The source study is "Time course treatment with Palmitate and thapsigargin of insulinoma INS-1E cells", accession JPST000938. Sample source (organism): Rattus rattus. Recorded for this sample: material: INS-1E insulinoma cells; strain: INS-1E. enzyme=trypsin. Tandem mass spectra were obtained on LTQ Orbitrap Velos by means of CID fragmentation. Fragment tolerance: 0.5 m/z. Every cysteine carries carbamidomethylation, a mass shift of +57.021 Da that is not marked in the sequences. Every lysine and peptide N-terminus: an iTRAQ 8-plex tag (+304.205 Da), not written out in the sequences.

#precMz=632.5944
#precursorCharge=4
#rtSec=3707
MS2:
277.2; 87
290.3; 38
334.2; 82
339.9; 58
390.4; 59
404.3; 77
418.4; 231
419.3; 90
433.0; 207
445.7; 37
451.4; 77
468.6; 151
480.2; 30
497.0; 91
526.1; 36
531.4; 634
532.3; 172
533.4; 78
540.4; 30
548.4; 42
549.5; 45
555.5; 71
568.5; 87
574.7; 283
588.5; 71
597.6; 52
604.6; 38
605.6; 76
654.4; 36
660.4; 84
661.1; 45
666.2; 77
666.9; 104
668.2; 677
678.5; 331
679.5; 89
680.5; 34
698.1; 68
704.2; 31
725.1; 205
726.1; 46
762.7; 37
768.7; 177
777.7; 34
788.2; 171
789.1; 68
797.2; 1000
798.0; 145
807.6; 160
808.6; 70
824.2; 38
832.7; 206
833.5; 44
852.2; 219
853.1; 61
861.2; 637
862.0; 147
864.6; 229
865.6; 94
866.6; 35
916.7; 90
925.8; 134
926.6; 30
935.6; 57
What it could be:
#1 LLFEGAGSNPGDKTLEDR	very strong
Elemental formula: C96[13C]14H179N29[15N]2O36
Calculated mass: 2526.3539 Da
Precursor mass error: -2.2 ppm
Matched intensity: 66%
Bonds covered: 11 of 17
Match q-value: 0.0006
From protein: ATPase H+ transporting V0 subunit D1 (Atp6v0d1, F7FFW7)
Protein positions: 338-355
Neutral mass: 2526.348 Da
Peak identities:
290.3 → y2
390.4 → a1
418.4 → b1
433.0 → b5(2+)
497.0 → b7(2+)
531.4 → b2
532.3 → y4
574.7 → y14(3+)
668.2 → y9(2+)
678.5 → b3
679.5 → b3 isotope
725.1 → y10(2+)
768.7 → y11(2+)
797.2 → y12(2+)
807.6 → b4
808.6 → b4 isotope
832.7 → y13(2+)
861.2 → y14(2+)
864.6 → b5
865.6 → b5 isotope
925.8 → y15(2+)
935.6 → b6